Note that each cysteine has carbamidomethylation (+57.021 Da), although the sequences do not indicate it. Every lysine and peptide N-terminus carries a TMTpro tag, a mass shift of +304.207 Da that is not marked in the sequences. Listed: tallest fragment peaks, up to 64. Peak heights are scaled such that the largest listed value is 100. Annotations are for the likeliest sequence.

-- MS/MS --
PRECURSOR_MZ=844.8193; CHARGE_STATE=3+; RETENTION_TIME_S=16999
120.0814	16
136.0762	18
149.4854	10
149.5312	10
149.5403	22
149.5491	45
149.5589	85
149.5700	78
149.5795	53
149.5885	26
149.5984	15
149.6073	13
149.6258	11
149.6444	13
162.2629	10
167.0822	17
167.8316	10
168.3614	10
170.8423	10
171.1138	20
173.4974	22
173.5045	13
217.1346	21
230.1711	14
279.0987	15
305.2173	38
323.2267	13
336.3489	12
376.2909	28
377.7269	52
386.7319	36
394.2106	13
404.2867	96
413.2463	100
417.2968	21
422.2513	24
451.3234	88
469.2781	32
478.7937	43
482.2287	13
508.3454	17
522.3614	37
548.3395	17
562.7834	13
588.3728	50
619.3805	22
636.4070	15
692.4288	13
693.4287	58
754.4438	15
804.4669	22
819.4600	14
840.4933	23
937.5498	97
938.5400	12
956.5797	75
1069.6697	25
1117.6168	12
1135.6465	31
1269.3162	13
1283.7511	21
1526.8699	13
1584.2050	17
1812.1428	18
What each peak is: 451.3234 [y1 +K], 522.3614 [y2 +A], 636.4070 [y3 +N], 693.4287 [y4 +G], 840.4933 [y5 +F], 937.5498 [y6 +P], 469.2781 [y6++], 1135.6465 [y8 +PT], 404.2867 [b1 +V], 588.3728 [b3 +PS], 956.5797 [b7], 1069.6697 [b8 +L], 1283.7511 [b10 +VD], 619.3805 [y3-NH3], 754.4438 [b5-H2O], 376.2909 [a1], 120.0814 [imm F], 305.2173 [tag ion]
Likeliest peptide: VPSPSALLVDNPTPFGNAK
Match confidence: confident, 99%
Alternative assignments: none
Formula: C103[13C]14H188N24[15N]4O33
Share of listed intensity explained: 42%
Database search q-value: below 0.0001
Order not fixed by the main ion series: P2-S3, P4-L7, V9-D10, P12-T13

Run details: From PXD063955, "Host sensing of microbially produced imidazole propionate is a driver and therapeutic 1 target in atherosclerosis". The sample is from Mus musculus. Peptides were generated by digestion with trypsin. Fragmentation by HCD; spectra measured on Orbitrap Fusion.